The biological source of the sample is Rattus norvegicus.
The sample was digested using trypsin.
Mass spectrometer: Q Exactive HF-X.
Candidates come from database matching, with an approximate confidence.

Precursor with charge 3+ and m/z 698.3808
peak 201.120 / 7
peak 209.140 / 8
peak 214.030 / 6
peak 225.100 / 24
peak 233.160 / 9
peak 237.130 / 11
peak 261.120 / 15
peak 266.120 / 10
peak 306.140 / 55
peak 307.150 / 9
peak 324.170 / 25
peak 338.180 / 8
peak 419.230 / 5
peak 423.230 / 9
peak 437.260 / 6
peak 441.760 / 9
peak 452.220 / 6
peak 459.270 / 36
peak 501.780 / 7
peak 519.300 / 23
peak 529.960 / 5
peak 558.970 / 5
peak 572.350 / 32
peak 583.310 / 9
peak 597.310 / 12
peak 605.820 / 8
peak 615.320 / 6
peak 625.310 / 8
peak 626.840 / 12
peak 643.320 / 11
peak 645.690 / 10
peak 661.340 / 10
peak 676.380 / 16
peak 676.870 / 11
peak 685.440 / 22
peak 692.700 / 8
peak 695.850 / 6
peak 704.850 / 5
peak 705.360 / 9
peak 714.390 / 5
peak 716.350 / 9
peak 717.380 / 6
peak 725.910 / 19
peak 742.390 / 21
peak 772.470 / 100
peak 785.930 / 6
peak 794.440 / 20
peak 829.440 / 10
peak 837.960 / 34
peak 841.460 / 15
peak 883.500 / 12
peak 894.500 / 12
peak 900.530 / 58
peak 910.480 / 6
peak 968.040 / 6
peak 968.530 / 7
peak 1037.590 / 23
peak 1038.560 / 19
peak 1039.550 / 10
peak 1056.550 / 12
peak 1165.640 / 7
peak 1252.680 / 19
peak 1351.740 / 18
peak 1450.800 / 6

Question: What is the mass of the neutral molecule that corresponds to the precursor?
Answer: 2092.121 Da, calculated as (m/z − 1.00728) × 3.

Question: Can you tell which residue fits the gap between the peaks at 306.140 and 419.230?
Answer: Between the peaks lies a gap of 113.090, matching leucine or isoleucine (L/I), for which the residue mass is 113.084.

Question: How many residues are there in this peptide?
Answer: Length: 19 residues.

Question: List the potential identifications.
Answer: SAFLSHVVSQHQSLLGNIR (confidence 0.99)

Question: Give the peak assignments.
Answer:
m/z 459.270: y4
m/z 572.350: y5
m/z 685.440: y6
m/z 772.470: y7
m/z 900.530: y8
m/z 1037.590: y9
m/z 519.300: y9++
m/z 1165.640: y10
m/z 1252.680: y11
m/z 626.840: y11++
m/z 1351.740: y12
m/z 676.380: y12++
m/z 1450.800: y13
m/z 725.910: y13++
m/z 794.440: y14++
m/z 837.960: y15++
m/z 894.500: y16++
m/z 968.040: y17++
m/z 645.690: y17+++
m/z 306.140: b3
m/z 419.230: b4
m/z 643.320: b6
m/z 742.390: b7
m/z 841.460: b8
m/z 1056.550: b10
m/z 597.310: b11++
m/z 661.340: b12++
m/z 704.850: b13++
m/z 883.500: y8-NH3
m/z 441.760: y8-H2O++
m/z 785.930: y14-NH3++
m/z 829.440: y15-NH3++
m/z 625.310: b6-H2O
m/z 910.480: b9-H2O
m/z 695.850: b13-H2O++
m/z 692.700: precursor-NH3+++
m/z 225.100: internal-SH
m/z 324.170: internal-SHV